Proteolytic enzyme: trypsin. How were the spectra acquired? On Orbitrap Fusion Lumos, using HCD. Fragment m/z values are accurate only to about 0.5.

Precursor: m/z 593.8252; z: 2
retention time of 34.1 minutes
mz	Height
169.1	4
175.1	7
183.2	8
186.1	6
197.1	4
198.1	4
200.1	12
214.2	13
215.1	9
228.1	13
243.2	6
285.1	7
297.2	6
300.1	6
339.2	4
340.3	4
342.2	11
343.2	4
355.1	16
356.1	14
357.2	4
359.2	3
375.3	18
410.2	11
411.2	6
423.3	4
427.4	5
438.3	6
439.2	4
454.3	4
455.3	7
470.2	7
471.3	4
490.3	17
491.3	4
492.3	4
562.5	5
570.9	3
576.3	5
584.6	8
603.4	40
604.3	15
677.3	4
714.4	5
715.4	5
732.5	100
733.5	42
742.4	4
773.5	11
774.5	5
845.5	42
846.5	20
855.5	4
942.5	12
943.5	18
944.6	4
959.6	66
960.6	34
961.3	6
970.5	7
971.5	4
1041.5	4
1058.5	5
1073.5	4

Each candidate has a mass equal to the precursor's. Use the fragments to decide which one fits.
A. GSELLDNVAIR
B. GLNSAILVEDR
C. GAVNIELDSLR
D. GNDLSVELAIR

C, which is GAVNIELDSLR.

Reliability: near certain, 99%
Peaks accounted for: y1+ 175.1; a3+ 200.1; b3+ 228.1; b4+ 342.2; y3+ 375.3; y7++ 423.3; b5-NH3+ 438.3; b5+ 455.3; y4+ 490.3; y4+ 13C 491.3; y5+ 603.4; y5+ 13C 604.3; y6-H2O+ 714.4; y6-NH3+ 715.4; y6+ 732.5; y6+ 13C 733.5; y7+ 845.5; y7+ 13C 846.5; y8-NH3+ 942.5; y8+ 959.6; y8+ 13C 960.6; y9+ 1058.5